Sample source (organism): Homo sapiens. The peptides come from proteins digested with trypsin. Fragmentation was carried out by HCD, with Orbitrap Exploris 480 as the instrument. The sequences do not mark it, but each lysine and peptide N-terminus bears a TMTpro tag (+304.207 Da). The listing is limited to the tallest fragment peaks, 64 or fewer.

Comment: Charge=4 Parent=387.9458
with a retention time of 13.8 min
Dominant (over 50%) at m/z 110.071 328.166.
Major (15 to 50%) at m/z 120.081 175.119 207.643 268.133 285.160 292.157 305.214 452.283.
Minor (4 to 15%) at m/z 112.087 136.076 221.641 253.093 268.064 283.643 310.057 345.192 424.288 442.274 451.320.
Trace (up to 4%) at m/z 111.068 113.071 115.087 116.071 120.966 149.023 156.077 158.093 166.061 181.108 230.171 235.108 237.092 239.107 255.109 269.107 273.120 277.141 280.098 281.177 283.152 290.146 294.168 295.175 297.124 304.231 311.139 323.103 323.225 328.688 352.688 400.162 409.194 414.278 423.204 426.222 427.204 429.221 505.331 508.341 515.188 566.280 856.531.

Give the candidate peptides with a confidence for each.
FHDFDHRDR (0.99)

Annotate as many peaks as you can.
y1	175.12
y2	290.15
y4 2+	292.16
y6 2+	423.20
b1	452.28
b2 2+	295.18
b3 2+	352.69
b4 2+	426.22
y1-NH3	158.09
y2-NH3	273.12
y3-NH3	429.22
y4-NH3	566.28
y4-H2O 2+	283.15
y4-NH3 2+	283.64
a1	424.29
HD internal	253.09
HR internal	294.17
HDF internal	400.16
DHR internal	409.19
HDFD internal	515.19
H immonium	110.07
R-NH3 immonium	112.09
F immonium	120.08
whole tag	305.21

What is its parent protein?
Scaffold attachment factor B1 (SAFB, Q15424), residues 746 to 754 (not unique: other genes encoding it, 1).